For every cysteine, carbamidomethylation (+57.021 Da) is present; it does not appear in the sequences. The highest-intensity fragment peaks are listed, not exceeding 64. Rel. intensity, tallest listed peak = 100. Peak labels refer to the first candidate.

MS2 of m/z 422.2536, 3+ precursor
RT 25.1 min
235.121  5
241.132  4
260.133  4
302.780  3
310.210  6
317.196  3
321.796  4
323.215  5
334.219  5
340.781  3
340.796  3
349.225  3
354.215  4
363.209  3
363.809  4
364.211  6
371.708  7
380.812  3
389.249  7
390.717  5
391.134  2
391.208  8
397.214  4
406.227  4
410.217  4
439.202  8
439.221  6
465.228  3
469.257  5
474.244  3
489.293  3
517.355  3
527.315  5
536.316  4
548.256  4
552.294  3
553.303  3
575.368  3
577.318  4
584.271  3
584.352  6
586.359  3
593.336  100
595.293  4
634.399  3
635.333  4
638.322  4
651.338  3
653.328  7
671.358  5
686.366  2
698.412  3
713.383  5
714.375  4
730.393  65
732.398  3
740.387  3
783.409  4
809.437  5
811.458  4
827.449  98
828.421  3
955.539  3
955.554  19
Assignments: 389.249 [y3 +LTR], 536.316 [y4 +F], 593.336 [y5 +G], 730.393 [y6 +H], 827.449 [y7 +P], 955.554 [y8 +K], 584.352 [y10²⁺ +VL], 310.210 [b3 +PVL], 809.437 [y7-H2O], 517.355 [b5-H2O], 552.294 [int. PHGFL]
What it could be:
1. PVLKPHGFLTR (0.99)
PTMs: none | Precursor mass error: -4.9 ppm | Intensity explained: 60% | Backbone bonds with an ion: 7 of 10 | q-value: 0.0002 | From protein: Small ribosomal subunit protein uS9 (rpsI, B8H554) | Location: 123-133 | Species: Caulobacter vibrioides | Residues the ladder does not order: V2-L3, L9-R11

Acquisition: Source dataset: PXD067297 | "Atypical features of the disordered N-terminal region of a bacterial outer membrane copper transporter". Species sampled: Caulobacter vibrioides NA1000. Periplasmic/OM extraction with Zwittergent, FASP digestion with trypsin or trypsin/Glu-C, nanoElute C18 column, timsTOF Pro PASEF, Mascot search. Sample details: strain: NA1000; medium: PYE. Proteins were subjected to digestion with trypsin. Spectra were acquired on timsTOF Pro.